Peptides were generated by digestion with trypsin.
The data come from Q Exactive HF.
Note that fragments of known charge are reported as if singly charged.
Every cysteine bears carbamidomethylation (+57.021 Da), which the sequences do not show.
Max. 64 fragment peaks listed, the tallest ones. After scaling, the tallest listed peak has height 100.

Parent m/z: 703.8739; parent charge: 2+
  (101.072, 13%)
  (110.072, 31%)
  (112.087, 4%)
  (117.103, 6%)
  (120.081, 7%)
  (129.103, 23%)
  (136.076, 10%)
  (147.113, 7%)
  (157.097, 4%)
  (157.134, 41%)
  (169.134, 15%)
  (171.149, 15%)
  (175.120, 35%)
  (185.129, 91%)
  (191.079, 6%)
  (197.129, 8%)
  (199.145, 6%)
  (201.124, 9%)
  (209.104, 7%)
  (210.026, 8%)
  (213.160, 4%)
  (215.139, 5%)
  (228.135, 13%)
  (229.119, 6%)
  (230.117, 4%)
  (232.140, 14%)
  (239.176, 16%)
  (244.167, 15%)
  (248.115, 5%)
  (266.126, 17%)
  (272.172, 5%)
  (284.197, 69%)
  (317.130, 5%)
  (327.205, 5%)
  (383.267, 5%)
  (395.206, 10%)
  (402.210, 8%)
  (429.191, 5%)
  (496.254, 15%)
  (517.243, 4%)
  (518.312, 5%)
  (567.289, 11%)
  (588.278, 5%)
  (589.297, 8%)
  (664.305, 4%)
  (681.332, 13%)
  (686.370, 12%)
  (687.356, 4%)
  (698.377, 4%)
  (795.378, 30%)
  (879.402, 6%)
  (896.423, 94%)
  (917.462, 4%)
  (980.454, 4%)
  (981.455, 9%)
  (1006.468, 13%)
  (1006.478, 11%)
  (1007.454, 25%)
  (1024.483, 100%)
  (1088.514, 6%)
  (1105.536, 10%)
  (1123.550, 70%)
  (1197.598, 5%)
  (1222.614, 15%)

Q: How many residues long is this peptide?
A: Length: 13 residues.

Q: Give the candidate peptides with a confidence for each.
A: ALVVQTNNATYGR (near certain, 99%)

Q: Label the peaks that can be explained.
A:
y1+ +R 175.120
y2+ +G 232.140
y3+ +Y 395.206
y4+ +T 496.254
y5+ +A 567.289
y6+ +N 681.332
y7+ +N 795.378
y8+ +T 896.423
y9+ +Q 1024.483
y10+ +V 1123.550
y11+ +V 1222.614
b2+ +AL 185.129
b3+ +V 284.197
b4+ +V 383.267
y6-NH3+ 664.305
y8-NH3+ 879.402
y9-H2O+ 1006.468
y9-NH3+ 1007.454
y10-H2O+ 1105.536
a2+ 157.134
internal VV-CO 171.149
internal VV 199.145
internal LV 213.160
internal VQ 228.135
internal VVQ 327.205
imm(Q) 101.072
imm(R-NH3) 112.087
imm(Y) 136.076